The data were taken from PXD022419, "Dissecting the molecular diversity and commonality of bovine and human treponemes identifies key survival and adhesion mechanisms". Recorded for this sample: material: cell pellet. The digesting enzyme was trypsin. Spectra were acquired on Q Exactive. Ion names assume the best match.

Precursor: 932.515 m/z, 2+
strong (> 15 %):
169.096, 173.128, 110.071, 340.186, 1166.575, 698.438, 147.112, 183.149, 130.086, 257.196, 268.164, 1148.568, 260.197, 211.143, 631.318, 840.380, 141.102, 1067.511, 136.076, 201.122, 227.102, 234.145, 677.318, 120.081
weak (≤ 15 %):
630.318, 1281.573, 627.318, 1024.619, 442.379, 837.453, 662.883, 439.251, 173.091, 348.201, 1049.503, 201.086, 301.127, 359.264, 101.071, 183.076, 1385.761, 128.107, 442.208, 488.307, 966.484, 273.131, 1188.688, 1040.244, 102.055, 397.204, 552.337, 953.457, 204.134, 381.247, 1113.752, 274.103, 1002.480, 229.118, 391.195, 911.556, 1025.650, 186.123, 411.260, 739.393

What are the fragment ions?
a1 (102.055) | imm H (110.071) | y1-NH3 (130.086) | imm Y (136.076) | y1 (147.112) | a2 (173.091) | b2-H2O (183.076) | internal PI-CO (183.149) | b2 (201.086) | internal EV-CO (201.122) | internal PI (211.143) | internal EP (227.102) | internal EV (229.118) | y2 (260.197) | internal HY-CO (273.131) | internal HY (301.127) | internal EPI (340.186) | internal PIH (348.201) | y3 (359.264) | internal YIN (391.195) | internal VPIE (439.251) | y4 (488.307) | internal PIEVL (552.337) | y11++ (662.883) | b6 (677.318) | y6 (698.438) | b7 (840.380) | y8 (911.556) | b8 (953.457) | b9-H2O (1049.503) | b9 (1067.511) | b10-H2O (1148.568) | b10 (1166.575)

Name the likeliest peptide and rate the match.
- EAEPIHYINVPIEVLK [99%]

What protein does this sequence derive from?
Aminopeptidase (HMPREF9195_01601, A0AA87NSB9, Treponema medium), residues 285 to 300.

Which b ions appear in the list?
b2, b6, b7, b8, b9 and b10.

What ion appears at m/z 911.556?
m/z: 911.556 | Ion: y8 | Description: the last 8 residues (NVPIEVLK), charge 1+

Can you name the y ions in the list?
y1, y2, y3, y4, y6, y8 and y11.